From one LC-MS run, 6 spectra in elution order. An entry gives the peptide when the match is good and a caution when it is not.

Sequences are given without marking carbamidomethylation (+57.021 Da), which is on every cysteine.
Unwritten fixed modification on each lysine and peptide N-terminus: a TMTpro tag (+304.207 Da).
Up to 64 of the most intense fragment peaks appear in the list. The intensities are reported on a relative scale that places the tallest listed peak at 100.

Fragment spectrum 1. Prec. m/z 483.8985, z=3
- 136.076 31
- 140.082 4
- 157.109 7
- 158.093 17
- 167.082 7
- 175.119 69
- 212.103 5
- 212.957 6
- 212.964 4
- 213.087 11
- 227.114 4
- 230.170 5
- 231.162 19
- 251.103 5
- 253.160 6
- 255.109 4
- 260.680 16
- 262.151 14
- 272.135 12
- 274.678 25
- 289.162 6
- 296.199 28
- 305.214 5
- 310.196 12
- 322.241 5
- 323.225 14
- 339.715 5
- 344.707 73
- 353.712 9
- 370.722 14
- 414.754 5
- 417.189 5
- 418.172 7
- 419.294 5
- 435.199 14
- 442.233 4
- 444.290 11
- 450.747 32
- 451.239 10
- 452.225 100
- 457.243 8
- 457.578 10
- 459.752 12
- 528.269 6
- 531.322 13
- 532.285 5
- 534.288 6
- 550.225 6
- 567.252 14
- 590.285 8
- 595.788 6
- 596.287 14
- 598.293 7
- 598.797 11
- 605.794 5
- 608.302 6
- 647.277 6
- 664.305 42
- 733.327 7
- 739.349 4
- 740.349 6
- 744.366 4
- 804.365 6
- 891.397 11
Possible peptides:
1. RSAS(+79.97)PDYNR (99%)
PTMs: phosphorylation on S4
Mass error: +0.2 ppm
Assigned peaks: 452.225 = y3, 344.707 = b4-H3PO4 2+, 175.119 = y1, 664.305 = y5, 450.747 = b6-H3PO4 2+, 136.076 = immonium Y, 274.678 = b2 2+, 231.162 = b1 2+, 158.093 = y1-NH3, 435.199 = y3-NH3, 567.252 = y4, 531.322 = b2-NH3, 272.135 = y2-NH3, 310.196 = b3 2+, 891.397 = y8-H3PO4, 213.087 = int PD, 451.239 = precursor-H3PO4 3+, 157.109 = y1-H2O, 733.327 = y6-H3PO4, 550.225 = y4-NH3, 289.162 = y2, 804.365 = y7-H3PO4, 647.277 = y5-NH3, 305.214 = cleaved tag

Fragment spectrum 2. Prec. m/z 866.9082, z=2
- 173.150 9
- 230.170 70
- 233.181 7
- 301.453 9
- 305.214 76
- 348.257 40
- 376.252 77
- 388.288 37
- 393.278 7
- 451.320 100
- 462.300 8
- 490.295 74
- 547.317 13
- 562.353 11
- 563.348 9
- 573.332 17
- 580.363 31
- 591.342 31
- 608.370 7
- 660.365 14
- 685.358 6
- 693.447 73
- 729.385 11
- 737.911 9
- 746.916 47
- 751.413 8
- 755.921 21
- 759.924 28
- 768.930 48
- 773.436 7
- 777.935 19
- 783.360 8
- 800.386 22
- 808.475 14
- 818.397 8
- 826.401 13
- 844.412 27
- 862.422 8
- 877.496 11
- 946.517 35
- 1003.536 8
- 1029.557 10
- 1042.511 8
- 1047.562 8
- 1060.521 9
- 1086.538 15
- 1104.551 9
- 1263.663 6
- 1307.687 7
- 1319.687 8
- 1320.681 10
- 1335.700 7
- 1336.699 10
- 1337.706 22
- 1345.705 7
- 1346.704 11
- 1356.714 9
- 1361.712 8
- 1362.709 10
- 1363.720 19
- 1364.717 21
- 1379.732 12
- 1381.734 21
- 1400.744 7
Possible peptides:
1. ANTS(+79.97)S(+79.97)DLEK (98%)
PTMs: phosphorylation on S4 and phosphorylation on S5
Mass error: +2.3 ppm
Assigned peaks: 451.320 = y1, 376.252 = b1, 305.214 = cleaved tag, 490.295 = b2, 693.447 = y3, 348.257 = a1, 580.363 = y2, 591.342 = b3, 573.332 = b3-H2O, 808.475 = y4, 660.365 = b4-H3PO4, 877.496 = y5-H3PO4, 562.353 = y2-H2O, 563.348 = a3, 462.300 = a2

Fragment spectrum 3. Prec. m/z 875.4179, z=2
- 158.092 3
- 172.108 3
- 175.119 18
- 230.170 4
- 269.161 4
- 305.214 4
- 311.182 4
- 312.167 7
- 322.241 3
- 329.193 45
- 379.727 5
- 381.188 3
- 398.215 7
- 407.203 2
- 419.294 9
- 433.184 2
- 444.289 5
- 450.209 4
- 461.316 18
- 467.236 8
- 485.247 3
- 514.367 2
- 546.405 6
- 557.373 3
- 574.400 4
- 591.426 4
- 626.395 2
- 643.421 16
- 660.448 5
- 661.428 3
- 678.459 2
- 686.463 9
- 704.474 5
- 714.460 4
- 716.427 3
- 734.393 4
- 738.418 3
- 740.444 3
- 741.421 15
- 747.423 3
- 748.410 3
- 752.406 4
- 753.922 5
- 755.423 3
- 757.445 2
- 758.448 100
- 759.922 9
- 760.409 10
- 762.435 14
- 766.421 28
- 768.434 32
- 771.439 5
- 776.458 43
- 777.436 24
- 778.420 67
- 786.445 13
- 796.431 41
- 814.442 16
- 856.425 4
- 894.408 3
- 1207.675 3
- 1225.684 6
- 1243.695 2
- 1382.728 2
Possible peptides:
1. RIS(+79.97)DPLTSS(+79.97)PGR (98%)
PTMs: phosphorylation on S3 and phosphorylation on S9
Mass error: +1.6 ppm
Assigned peaks: 758.448 = b4-H3PO4, 329.193 = y3, 796.431 = y8-H3PO4, 461.316 = b1, 175.119 = y1, 643.421 = b3-H3PO4, 312.167 = y3-NH3, 398.215 = y4-H3PO4, 546.405 = a2, 311.182 = y3-H2O, 574.400 = b2, 856.425 = b4, 305.214 = cleaved tag, 485.247 = y5-H3PO4, 158.092 = y1-NH3, 894.408 = y8, 557.373 = b2-NH3

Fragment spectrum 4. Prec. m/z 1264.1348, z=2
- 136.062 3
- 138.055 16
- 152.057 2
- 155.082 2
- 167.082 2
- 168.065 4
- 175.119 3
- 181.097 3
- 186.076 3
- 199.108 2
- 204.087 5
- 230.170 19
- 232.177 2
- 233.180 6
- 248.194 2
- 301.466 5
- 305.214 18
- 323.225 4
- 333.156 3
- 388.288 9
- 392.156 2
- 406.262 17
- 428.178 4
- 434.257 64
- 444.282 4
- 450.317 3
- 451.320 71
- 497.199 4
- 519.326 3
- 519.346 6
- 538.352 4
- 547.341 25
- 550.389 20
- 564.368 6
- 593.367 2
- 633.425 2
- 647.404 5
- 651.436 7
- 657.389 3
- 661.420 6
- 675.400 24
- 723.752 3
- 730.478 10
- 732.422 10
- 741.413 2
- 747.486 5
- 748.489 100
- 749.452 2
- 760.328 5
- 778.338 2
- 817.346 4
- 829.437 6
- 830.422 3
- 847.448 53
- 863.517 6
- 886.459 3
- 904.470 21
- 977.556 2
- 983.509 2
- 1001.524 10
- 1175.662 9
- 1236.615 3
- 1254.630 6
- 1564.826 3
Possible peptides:
1. ELQGDGPPSS(+79.97)PTNDPTVK (75%)
2. ELQGDGPPS(+79.97)SPTNDPTVK (20%)
The site of the modification is ambiguous.
Assigned peaks under the best match: 748.489 = y4, 451.320 = y1, 434.257 = b1, 847.448 = b5, 547.341 = b2, 675.400 = b3, 904.470 = b6, 550.389 = y2, 305.214 = cleaved tag, 406.262 = a1, 730.478 = y4-H2O, 732.422 = b4, 1001.524 = b7, 1175.662 = y8, 651.436 = y3, 519.346 = a2, 1254.630 = b10-H3PO4, 829.437 = b5-H2O, 863.517 = y5, 647.404 = a3, 428.178 = int PTND, 830.422 = b5-NH3, 181.097 = int PT-H2O, 657.389 = b3-H2O, 886.459 = b6-H2O, 199.108 = int PT, 155.082 = int GP, 633.425 = y3-H2O, 983.509 = b7-H2O, 977.556 = y6

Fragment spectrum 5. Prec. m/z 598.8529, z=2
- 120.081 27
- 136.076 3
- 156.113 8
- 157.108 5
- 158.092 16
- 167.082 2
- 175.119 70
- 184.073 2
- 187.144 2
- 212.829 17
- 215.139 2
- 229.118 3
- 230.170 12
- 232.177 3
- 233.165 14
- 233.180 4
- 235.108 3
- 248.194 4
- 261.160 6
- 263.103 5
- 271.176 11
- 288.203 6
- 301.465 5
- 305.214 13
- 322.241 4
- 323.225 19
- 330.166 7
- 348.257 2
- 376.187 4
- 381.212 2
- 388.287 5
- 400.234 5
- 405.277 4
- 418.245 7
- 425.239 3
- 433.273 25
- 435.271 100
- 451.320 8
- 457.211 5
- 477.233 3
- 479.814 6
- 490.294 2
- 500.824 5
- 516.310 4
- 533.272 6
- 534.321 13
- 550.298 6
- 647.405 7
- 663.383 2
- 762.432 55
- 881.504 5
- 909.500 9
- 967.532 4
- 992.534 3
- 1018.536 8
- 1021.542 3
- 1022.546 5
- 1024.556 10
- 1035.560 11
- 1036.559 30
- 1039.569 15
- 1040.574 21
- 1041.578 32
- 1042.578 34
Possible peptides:
1. QTLDFLR (99%)
PTMs: only the fixed ones
Mass error: +2.2 ppm
Assigned peaks: 435.271 = y3, 175.119 = y1, 762.432 = b4, 120.081 = immonium F, 433.273 = b1, 158.092 = y1-NH3, 233.165 = int FL-CO, 305.214 = cleaved tag, 534.321 = b2, 271.176 = y2-NH3, 909.500 = b5, 330.166 = int TLD, 418.245 = y3-NH3, 647.405 = b3, 261.160 = int FL, 550.298 = y4, 288.203 = y2, 533.272 = y4-NH3, 157.108 = y1-H2O, 881.504 = a5, 263.103 = int DF, 516.310 = b2-H2O, 405.277 = a1, 376.187 = int LDF, 235.108 = int DF-CO, 477.233 = int TLDF, 229.118 = int LD, 187.144 = int TL-CO, 663.383 = y5, 215.139 = int TL

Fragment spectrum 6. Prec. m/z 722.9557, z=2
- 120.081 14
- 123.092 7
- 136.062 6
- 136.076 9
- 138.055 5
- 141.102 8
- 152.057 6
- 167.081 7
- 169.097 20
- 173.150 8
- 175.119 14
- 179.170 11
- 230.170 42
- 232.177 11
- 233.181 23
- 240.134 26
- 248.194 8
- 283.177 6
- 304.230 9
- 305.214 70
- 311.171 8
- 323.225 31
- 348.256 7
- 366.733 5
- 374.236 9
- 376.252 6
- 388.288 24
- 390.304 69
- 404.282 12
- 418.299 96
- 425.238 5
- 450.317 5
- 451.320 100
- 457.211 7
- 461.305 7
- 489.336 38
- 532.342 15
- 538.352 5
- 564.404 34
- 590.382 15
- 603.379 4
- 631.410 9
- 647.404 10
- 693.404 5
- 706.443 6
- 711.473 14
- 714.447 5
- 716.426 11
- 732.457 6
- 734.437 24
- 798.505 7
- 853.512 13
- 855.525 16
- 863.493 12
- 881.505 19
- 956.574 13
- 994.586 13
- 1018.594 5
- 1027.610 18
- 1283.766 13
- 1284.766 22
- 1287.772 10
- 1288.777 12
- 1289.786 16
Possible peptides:
1. IATGSFLK (99%)
PTMs: only the fixed ones
Mass error: +1.5 ppm
Assigned peaks: 451.320 = y1, 418.299 = b1, 305.214 = cleaved tag, 390.304 = a1, 489.336 = b2, 564.404 = y2, 734.437 = b5, 881.505 = b6, 1027.610 = y7, 855.525 = y5, 590.382 = b3, 120.081 = immonium F, 711.473 = y3, 956.574 = y6, 853.512 = a6, 994.586 = b7, 863.493 = b6-H2O, 716.426 = b5-H2O, 647.404 = b4, 798.505 = y4, 706.443 = a5, 714.447 = precursor-NH3 2+

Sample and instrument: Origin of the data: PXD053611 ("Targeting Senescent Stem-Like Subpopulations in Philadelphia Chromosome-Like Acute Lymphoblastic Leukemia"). Material from Mus musculus was analysed. Cells were lysed, digested, desalted and labelled with TMT16, then pooled. The pool was separated by high-pH HPLC into 40 fractions concatenated to 20. Phosphopeptides were enriched with TiO2 and analysed on a Q Exactive HF. Proteins were proteolysed with trypsin. Mass spectrometer: Q Exactive HF. Fragmentation method: HCD.